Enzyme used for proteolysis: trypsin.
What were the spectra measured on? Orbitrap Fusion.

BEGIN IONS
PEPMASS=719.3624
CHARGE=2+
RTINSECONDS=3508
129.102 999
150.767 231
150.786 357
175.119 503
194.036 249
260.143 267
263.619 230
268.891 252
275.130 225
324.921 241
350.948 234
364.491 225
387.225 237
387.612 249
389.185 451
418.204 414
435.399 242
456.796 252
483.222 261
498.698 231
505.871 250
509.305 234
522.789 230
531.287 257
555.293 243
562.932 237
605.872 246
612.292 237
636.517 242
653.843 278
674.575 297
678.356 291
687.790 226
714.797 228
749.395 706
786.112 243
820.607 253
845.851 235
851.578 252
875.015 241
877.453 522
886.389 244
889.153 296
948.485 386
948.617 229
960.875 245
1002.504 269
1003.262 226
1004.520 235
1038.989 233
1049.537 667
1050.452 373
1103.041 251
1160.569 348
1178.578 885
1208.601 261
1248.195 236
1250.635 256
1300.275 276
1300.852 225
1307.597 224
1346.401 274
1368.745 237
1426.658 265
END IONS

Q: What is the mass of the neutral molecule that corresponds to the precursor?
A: 1436.710 Da, obtained as 2 × (m/z − 1.00728).

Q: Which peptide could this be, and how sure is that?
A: MKETAQAFLGADR (prob. 99%)

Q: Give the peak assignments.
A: 175.12 is y(1); 260.14 is b(2); 389.19 is b(3); 418.20 is y(4); 531.29 is y(5); 653.84 is y(12)++; 678.36 is y(6); 749.40 is y(7); 877.45 is y(8); 948.49 is y(9); 1002.50 is b(9)-H2O; 1049.54 is y(10); 1160.57 is y(11)-H2O; 1178.58 is y(11)

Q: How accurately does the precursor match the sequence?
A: The computed m/z is 719.3614; the error is therefore +1.4 ppm.

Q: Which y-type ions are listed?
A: y1, y4, y5, y6, y7, y8, y9, y10, y11 and y12.

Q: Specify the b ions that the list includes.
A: b2 and b3.

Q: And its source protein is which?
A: Uncharacterized protein (CHLRE_08g372100v5, A8JEU4), residues 129 to 141.